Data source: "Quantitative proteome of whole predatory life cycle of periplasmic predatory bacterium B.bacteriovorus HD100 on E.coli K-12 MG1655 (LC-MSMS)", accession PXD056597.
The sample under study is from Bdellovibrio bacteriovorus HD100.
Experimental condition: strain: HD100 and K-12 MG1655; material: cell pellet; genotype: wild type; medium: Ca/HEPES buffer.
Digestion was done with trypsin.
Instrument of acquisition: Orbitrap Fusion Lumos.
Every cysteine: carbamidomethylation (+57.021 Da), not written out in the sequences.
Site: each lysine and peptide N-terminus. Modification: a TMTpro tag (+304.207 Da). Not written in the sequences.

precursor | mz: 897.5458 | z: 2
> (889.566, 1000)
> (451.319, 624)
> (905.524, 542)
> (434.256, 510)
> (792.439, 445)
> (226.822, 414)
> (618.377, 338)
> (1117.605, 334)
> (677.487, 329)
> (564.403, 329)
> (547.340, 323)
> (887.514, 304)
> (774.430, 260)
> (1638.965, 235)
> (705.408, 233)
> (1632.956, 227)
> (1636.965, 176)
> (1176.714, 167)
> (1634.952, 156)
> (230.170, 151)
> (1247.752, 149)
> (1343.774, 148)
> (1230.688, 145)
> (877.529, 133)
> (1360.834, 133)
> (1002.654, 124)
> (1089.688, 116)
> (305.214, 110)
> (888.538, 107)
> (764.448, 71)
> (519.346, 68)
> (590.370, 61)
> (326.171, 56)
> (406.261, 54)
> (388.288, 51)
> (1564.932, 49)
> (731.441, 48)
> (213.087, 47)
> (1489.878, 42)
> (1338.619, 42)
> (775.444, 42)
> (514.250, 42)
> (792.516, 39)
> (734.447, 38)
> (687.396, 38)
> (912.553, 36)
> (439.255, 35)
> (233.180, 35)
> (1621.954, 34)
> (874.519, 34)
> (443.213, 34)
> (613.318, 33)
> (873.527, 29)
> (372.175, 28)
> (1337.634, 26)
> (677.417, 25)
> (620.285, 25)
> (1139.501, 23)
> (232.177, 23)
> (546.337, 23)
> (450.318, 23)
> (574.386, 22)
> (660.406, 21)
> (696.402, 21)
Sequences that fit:
#1 EIASSLPDILK [almost certain]
Calculated monoisotopic mass: 1793.0795 Da; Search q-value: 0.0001; Species: Bdellovibrio bacteriovorus; Measured neutral mass: 1793.077 Da
Interpreted peaks:
ion	m/z
internal PD	213.087
intact tag	305.214
internal LPD	326.171
a1	406.261
b1	434.256
internal LPDI	439.255
y1	451.319
a2	519.346
b2	547.340
y2	564.403
b3	618.377
a4	677.417
y3	677.487
b4-H2O	687.396
b4	705.408
a5	764.448
b5-H2O	774.430
b5	792.439
y4	792.516
a6	877.529
b6-H2O	887.514
precursor-H2O^2	888.538
y5	889.566
b6	905.524
y6	1002.654
y7	1089.688
b8	1117.605
y8	1176.714
b9	1230.688
y9	1247.752
b10	1343.774
y10	1360.834